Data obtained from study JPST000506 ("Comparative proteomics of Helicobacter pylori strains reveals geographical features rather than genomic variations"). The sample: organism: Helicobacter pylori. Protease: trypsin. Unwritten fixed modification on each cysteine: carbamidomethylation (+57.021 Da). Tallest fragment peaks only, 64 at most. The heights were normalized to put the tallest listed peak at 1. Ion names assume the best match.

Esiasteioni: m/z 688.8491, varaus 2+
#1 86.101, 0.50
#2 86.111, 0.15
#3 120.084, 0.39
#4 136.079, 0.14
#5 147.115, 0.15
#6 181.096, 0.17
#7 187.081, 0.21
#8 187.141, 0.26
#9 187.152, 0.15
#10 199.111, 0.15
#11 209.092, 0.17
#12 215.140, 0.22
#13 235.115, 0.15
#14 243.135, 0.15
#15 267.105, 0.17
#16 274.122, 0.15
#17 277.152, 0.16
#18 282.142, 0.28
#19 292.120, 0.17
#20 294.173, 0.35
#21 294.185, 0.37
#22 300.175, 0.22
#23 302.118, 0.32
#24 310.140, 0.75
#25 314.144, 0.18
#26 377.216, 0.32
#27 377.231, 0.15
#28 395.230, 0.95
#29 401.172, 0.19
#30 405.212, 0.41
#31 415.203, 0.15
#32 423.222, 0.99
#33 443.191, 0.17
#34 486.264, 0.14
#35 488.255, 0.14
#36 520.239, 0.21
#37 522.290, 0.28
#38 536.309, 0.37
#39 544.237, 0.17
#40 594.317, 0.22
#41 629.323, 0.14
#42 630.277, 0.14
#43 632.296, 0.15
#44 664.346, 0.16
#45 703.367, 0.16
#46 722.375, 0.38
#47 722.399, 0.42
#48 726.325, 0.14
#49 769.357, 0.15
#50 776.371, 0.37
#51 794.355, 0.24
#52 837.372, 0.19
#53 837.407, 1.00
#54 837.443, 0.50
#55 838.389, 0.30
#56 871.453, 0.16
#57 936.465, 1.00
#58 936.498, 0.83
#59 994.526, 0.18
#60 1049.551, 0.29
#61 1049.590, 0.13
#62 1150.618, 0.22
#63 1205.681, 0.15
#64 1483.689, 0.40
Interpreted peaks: 147.115 [y(1) +K], 294.185 [y(2) +F], 423.222 [y(3) +E], 536.309 [y(4) +L], 722.375 [y(5) +W], 837.407 [y(6) +D], 936.498 [y(7) +V], 1049.551 [y(8) +L], 1150.618 [y(9) +T], 277.152 [y(2)-NH3], 405.212 [y(3)-H2O], 209.092 [b(2)-H2O], 310.140 [b(3)-H2O], 522.290 [b(5)-H2O], 199.111 [a(2)], 544.237 [int(DWLE)]
Candidate: EPTLVDWLEFK, very high, 99%
Modified residues: none | Molecular formula: C66H97N13O19 | Monoisotopic mass: 1375.7024 Da | Explained intensity: 36% | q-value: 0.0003 | Taxon: Helicobacter pylori | Residues whose order the peaks leave open: E1-P2